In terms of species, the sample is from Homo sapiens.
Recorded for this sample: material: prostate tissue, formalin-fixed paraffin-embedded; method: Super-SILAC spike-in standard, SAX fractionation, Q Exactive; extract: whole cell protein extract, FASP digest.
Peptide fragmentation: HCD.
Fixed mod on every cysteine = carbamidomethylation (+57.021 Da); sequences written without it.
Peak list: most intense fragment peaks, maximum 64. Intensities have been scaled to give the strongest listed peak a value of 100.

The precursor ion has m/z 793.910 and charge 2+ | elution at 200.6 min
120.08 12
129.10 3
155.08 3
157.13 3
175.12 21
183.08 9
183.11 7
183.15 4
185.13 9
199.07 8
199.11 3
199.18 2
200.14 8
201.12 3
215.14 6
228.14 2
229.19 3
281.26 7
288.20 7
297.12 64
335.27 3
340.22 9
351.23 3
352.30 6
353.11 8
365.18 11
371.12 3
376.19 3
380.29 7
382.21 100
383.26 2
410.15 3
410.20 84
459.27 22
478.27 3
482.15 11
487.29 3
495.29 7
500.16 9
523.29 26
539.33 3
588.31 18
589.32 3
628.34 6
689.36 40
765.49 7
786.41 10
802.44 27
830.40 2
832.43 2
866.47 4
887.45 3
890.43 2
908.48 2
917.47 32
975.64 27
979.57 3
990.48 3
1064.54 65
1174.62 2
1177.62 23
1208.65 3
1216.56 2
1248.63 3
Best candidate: (-17.03)-QANIIFDITEGNLR (almost certain, 99%)
Elemental formula: C70H111N19O23 | Calculated monoisotopic mass: 1585.8100 Da | Cleavages seen: 11 of 13 | Protein: Fibulin-1 (FBLN1, P23142) | Position in protein: 629-642 | Species: Homo sapiens | Measured neutral mass: 1585.805 Da
Peak labels: 175.12: y1; 288.20: y2; 459.27: y4; 588.31: y5; 689.36: y6; 802.44: y7; 917.47: y8; 1064.54: y9; 1177.62: y10; 589.32: y10^2; 183.08: b2; 297.12: b3; 410.20: b4; 523.29: b5; 155.08: a2; 382.21: a4; 495.29: a5; 200.14: internal NI-28; 215.14: internal IT; 228.14: internal NI; 376.19: internal IFD; 120.08: immonium F